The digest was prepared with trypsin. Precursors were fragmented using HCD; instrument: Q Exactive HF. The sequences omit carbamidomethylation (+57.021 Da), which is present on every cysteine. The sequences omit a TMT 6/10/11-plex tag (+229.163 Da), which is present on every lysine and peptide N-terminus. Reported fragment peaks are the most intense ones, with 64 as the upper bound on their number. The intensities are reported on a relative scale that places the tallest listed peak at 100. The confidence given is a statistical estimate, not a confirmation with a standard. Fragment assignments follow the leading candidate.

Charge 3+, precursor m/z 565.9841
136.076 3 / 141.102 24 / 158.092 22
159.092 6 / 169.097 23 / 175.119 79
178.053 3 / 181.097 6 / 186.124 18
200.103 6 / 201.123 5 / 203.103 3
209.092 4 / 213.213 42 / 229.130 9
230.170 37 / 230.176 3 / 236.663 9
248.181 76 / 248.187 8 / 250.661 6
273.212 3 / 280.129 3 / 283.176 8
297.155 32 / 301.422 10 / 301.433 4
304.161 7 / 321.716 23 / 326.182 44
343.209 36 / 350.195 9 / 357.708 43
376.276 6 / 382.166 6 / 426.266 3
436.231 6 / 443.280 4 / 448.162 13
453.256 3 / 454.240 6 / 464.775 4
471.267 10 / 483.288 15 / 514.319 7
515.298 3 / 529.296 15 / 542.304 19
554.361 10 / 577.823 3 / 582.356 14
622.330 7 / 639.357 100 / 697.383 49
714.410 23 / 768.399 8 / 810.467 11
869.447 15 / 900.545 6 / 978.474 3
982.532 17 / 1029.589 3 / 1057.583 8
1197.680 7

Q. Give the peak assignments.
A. {"y1 +R": 175.119, "y3 +PA": 343.209, "y4 +Q": 471.267, "y5 +A": 542.304, "y6 +P": 639.357, "y7 +E": 768.399, "y8 +T": 869.447, "y9 +L": 982.532, "b3++ +GRG": 250.661, "b5 +VD": 714.410, "b5++": 357.708, "b7++ +LT": 464.775, "b8 +E": 1057.583, "b8++": 529.296, "b9++ +P": 577.823, "y1-NH3": 158.092, "y2-NH3": 229.130, "y3-NH3": 326.182, "y4-H2O": 453.256, "y4-NH3": 454.240, "y6-NH3": 622.330, "b2-NH3": 426.266, "b3-NH3": 483.288, "b4-NH3": 582.356, "b5-NH3": 697.383, "b6-NH3": 810.467, "a8": 1029.589, "internal-PA-CO": 141.102, "internal-PA": 169.097, "internal-AQ": 200.103, "internal-PAQ": 297.155, "cleaved tag": 230.170}

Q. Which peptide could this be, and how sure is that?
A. GRGVDLTEPAQPAR 99%

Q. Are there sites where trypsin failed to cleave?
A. No cut occurred after R2, so the count is 1.